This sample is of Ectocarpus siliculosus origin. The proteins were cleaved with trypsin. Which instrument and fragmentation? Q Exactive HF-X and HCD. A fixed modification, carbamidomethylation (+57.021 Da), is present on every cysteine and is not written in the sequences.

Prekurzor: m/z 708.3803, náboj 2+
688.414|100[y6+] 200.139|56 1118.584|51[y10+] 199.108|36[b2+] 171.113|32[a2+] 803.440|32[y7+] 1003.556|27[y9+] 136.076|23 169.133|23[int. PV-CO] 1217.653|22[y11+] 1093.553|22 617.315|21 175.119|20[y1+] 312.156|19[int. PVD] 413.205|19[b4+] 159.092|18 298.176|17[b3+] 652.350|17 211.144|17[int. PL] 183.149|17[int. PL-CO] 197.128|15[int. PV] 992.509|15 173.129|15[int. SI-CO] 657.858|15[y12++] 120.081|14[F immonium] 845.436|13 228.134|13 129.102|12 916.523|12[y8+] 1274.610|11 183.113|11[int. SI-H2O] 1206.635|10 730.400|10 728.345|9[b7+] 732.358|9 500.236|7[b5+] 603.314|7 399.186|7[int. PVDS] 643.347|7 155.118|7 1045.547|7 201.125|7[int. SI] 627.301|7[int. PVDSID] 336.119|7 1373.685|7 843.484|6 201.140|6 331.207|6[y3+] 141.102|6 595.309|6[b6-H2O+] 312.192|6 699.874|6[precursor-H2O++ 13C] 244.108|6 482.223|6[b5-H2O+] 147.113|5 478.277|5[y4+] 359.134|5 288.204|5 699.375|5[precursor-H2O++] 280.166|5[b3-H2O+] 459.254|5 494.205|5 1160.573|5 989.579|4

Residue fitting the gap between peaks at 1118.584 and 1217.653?
Gap 99.069: valine (V), residue mass 99.068.

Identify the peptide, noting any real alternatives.
* TPVDSIDPLFGVR, probability 0.99

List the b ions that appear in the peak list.
b2, b3, b4, b5 and b7.

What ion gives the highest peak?
The ion at m/z 688.414 is y6+, corresponding to the last 6 residues (PLFGVR), charge 1+.

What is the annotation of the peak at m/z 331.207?
m/z 331.207 is assigned as y3+, that is, the last 3 residues (GVR), charge 1+.

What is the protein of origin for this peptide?
Uncharacterized protein (Esi_0080_0098, D7G7C9), residues 243 to 255.